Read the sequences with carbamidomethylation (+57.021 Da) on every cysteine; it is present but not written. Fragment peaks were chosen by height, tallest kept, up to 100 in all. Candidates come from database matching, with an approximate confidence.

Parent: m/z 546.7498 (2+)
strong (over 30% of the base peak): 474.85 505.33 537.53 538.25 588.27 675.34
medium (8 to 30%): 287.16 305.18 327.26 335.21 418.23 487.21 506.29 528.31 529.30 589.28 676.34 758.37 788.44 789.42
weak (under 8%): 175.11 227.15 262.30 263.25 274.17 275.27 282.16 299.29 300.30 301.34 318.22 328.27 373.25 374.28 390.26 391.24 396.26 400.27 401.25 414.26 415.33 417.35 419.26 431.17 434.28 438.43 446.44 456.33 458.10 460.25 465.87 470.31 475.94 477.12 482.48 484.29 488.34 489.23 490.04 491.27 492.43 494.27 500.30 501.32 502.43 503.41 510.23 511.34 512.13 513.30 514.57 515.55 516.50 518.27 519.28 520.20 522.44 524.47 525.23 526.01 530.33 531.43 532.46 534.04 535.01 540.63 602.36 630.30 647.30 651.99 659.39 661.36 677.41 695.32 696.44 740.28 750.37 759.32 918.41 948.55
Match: GSCISPGVCR (0.99)
Chemical formula: C42H73N15O15S2
Monoisotopic mass: 1091.4852 Da
Mass error: -0.1 ppm
Cleavages seen: 9 of 9
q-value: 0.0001
Precursor neutral mass: 1091.485 Da
Stretches of unproven order: none
Peak annotations:
175.11	y1
287.16	b3-H2O
305.18	b3
318.22	y2-NH3
335.21	y2
390.26	a4
400.27	b4-H2O
418.23	b4
419.26	b4 isotope
474.85	y8++
487.21	b5-H2O
488.34	b5-H2O isotope
491.27	y4
492.43	y4 isotope
505.33	b5
506.29	b5 isotope
518.27	y9++
537.53	prec-H2O++
588.27	y5
589.28	y5 isotope
659.39	b7
675.34	y6
676.34	y6 isotope
740.28	b8-H2O
758.37	b8
759.32	b8 isotope
788.44	y7
789.42	y7 isotope
918.41	b9

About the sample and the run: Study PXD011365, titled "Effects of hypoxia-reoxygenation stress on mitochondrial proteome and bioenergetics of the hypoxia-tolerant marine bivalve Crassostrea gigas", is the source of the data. Sample origin: Magallana gigas. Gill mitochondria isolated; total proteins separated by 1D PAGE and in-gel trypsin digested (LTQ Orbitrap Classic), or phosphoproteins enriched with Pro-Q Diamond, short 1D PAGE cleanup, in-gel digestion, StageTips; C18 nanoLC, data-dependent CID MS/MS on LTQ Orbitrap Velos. The sample: material: gill mitochondria; extract: phosphoprotein-enriched mitochondrial proteins. Cleaved with trypsin. Fragmentation: CID. Fragment tolerance: 0.5 m/z.